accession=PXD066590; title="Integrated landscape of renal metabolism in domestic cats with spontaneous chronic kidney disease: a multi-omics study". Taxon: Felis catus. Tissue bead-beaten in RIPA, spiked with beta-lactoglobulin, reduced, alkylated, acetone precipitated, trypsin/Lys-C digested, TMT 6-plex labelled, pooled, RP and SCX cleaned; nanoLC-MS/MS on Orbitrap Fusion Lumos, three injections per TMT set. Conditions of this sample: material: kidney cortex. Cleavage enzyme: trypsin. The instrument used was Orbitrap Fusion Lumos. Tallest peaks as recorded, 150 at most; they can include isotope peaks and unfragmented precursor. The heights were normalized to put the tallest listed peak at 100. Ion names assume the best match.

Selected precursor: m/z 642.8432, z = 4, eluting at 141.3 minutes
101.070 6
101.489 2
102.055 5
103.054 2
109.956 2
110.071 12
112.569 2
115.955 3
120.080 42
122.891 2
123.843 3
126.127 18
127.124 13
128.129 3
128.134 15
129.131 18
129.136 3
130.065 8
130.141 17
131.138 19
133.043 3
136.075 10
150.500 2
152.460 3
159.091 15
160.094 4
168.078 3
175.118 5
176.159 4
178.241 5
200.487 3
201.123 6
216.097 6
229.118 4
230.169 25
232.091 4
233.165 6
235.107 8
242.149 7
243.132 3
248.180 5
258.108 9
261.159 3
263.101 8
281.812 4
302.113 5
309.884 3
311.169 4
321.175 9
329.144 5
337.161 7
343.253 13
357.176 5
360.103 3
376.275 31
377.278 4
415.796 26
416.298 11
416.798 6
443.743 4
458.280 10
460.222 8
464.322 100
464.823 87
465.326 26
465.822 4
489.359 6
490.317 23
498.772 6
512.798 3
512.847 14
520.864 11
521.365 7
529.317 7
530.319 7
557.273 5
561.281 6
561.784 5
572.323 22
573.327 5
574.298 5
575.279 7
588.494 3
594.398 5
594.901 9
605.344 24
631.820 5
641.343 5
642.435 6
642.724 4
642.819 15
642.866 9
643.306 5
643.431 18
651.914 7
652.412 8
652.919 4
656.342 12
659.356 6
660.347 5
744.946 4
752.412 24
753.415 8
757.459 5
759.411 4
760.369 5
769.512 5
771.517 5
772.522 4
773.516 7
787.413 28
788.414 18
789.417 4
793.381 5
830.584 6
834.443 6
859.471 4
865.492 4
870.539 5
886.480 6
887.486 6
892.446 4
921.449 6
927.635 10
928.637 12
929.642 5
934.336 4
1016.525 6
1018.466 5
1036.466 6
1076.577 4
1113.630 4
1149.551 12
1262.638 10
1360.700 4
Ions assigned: 101.070 immonium Q, 102.055 immonium E, 110.071 immonium H, 120.080 immonium F, 126.127 tag reporter, 127.124 tag reporter, 128.129 tag reporter, 128.134 tag reporter, 129.131 tag reporter, 129.136 tag reporter, 130.141 tag reporter, 131.138 tag reporter, 201.123 a(2), 229.118 b(2), 230.169 tag ion, 329.144 QEA internal, 357.176 b(3), 376.275 y(1), 377.278 y(1) iso1, 490.317 y(2), 575.279 b(10)²⁺, 605.344 y(3), 631.820 b(11)²⁺, 752.412 y(4), 753.415 y(4) iso1, 760.369 b(13)²⁺, 865.492 y(5), 1018.466 b(9)-H2O, 1036.466 b(9), 1149.551 b(10), 1262.638 b(11)
Proposed sequence: IDQLEGDHQLIQEALIFDNK[+229.1629]
Posterior probability: 0.99
Alternatives: none in contention
Modifications: a TMT 6/10/11-plex tag on K20
Calculated monoisotopic mass: 2567.3434 Da
Explained intensity: 31%
Backbone bonds with an ion: 11 of 19
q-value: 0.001
Protein: Actinin alpha 1 (ACTN1, A0ABI8ADT8)
Protein positions: 694-713
Stretches of unproven order: I1-D2, L4-Q9, Q12-E13, A14-L15